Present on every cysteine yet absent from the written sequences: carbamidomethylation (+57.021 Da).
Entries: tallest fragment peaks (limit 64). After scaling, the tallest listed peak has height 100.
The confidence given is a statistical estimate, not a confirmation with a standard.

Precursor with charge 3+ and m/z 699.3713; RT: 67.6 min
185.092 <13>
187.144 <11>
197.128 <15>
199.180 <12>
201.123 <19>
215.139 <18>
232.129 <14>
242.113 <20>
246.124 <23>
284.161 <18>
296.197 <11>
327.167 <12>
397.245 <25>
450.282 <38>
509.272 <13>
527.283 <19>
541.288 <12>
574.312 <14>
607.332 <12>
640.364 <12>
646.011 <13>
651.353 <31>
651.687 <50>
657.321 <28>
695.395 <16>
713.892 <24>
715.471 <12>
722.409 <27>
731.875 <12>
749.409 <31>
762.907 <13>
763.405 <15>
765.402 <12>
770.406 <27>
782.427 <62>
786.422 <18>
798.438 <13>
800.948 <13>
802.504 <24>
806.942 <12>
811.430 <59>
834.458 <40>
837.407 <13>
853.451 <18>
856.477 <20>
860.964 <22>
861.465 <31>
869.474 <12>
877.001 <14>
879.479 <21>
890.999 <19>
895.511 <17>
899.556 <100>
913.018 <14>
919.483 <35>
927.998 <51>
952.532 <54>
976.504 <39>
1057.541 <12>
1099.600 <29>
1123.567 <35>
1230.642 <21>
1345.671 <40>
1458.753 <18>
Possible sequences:
1. SGPPSVLIDMFGISARHVVN (near certain, 99%)
Modifications: none
Molecular formula: C93H150N26O27S
Mass error: +1.7 ppm
Intensity explained: 37%
Bonds covered: 13 of 19
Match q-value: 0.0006
Protein: transketolase (Tkt, Q9VHN7)
Residues: 599-618
Observed mass: 2095.092 Da
Matched peaks: y7 = 782.427 | y9 = 952.532 | y17(2+) = 927.998 | y18(3+) iso1 = 651.687 | y12 = 1345.671 | y17-NH3(2+) = 919.483 | y18(3+) = 651.353 | y10 = 1099.600 | internal PSVL = 397.245 | y16(2+) = 879.479 | y11 = 1230.642 | b3 = 242.113 | y14(2+) = 786.422 | internal PSV = 284.161 | y13 = 1458.753 | y8 = 895.511 | y6 = 695.395 | y2 = 232.129 | y7-NH3 = 765.402 | y5-NH3 = 607.332

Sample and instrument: organism=Drosophila melanogaster. Recorded for this sample: material: ovary; genotype: transgenic Zucchini-TurboID; treatment: bait: Zucchini-TurboID; extract: streptavidin-enriched biotinylated peptides. Peptides were generated by digestion with trypsin. Mass spectrometer: Orbitrap Eclipse. Fragmentation method: HCD.